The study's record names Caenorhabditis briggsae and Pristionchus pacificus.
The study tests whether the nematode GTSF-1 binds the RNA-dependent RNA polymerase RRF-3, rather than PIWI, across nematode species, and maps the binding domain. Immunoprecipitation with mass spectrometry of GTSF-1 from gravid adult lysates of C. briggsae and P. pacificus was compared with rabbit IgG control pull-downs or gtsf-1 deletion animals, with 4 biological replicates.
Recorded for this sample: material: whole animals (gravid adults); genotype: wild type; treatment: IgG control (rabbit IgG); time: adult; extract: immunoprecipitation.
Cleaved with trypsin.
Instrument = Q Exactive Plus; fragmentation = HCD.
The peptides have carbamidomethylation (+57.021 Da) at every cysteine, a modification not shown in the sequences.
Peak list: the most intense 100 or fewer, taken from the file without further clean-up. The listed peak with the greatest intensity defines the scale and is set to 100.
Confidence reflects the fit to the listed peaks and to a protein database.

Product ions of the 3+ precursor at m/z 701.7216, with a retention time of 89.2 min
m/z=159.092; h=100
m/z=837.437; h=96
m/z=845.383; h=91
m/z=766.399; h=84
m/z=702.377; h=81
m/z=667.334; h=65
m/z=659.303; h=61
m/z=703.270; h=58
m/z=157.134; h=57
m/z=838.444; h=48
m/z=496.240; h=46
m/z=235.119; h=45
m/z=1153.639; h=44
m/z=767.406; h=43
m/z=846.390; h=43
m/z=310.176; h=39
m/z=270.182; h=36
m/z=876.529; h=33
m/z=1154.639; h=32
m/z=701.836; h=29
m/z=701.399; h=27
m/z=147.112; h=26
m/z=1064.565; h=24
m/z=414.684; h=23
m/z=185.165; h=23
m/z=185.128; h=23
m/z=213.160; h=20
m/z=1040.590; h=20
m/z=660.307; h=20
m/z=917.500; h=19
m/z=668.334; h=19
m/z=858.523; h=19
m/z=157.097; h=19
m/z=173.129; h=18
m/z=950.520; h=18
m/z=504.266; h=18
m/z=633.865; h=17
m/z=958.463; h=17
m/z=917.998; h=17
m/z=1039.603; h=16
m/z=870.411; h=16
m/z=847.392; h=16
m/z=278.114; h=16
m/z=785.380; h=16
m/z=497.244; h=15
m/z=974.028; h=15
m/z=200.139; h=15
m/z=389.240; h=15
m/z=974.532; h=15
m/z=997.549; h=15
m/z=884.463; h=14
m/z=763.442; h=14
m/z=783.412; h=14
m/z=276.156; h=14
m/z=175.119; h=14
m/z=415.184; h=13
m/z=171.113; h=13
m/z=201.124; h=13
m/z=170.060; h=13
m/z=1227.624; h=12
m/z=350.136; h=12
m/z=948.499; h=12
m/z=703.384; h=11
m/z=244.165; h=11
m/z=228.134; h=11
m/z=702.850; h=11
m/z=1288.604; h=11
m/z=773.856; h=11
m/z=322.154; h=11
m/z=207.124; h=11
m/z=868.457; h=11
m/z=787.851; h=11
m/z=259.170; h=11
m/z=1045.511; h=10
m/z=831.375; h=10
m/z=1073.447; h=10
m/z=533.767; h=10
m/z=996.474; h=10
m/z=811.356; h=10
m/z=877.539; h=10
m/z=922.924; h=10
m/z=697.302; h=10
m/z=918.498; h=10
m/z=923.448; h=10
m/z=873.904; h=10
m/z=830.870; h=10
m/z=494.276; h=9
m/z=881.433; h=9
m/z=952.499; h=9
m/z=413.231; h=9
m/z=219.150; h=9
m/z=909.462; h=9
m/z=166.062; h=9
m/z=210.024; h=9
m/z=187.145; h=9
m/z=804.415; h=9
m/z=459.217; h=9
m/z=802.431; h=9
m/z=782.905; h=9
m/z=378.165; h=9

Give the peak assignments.
147.112 [y1], 276.156 [y2], 389.240 [y3], 504.266 [y4], 667.334 [y5], 766.399 [y6], 837.437 [y7], 950.520 [y8], 1064.565 [y9], 1227.624 [y10], 782.905 [y13++], 917.500 [y16++], 974.028 [y17++], 157.097 [b2], 270.182 [b3], 763.442 [b8], 876.529 [b9], 1039.603 [b10], 1153.639 [b11], 633.865 [b12++], 858.523 [b9-H2O], 378.165 [internal VYD], 668.334 [y5 isotope], 767.406 [y6 isotope], 783.412 [y13++ isotope], 838.444 [y7 isotope], 877.539 [b9 isotope], 917.998 [y16++ isotope], 918.498 [y16++ 2nd isotope], 974.532 [y17++ isotope], 1154.639 [b11 isotope]

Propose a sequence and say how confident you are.
GVIVVAHSIYNLAVYDLEK
ID confidence: 0.99
Not ruled out: none in contention